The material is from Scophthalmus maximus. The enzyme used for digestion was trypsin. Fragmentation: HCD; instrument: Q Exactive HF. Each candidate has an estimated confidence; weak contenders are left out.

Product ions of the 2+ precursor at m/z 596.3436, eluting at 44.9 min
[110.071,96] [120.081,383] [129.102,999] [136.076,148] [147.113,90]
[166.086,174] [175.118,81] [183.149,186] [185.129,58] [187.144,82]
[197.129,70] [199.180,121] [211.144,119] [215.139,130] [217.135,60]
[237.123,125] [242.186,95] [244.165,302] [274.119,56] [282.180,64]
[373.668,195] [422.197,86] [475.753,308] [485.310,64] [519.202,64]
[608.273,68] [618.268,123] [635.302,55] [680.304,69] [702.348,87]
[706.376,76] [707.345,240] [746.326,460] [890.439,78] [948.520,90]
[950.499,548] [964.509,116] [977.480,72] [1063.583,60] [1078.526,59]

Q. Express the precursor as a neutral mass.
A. Subtract 1.00728 from the m/z and multiply the result by 2: 1190.673 Da.

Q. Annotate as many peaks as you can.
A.
imm. F: 120.081
y1-H2O: 129.102
y1: 147.113
b2: 242.186
y2: 244.165
y8^2: 475.753
int(PFSEF): 608.273
y6: 706.376
int(PFSEFV): 707.345
b8: 948.520
y8: 950.499
y9: 1063.583

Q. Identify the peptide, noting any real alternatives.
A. KLPFSEFVPK
Confidence: 99%

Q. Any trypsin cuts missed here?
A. n = 1; after K1.

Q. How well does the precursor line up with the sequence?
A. The theoretical m/z is 596.3422, which gives an error of +2.3 ppm.

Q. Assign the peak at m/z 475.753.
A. m/z: 475.753 | Ion: y8^2 | Description: the last 8 residues (PFSEFVPK), charge 2+

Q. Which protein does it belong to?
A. Exocyst complex component (EXOC6B, A0A8D3C1G2), residues 490 to 499; number of other genes with the same peptide: 1.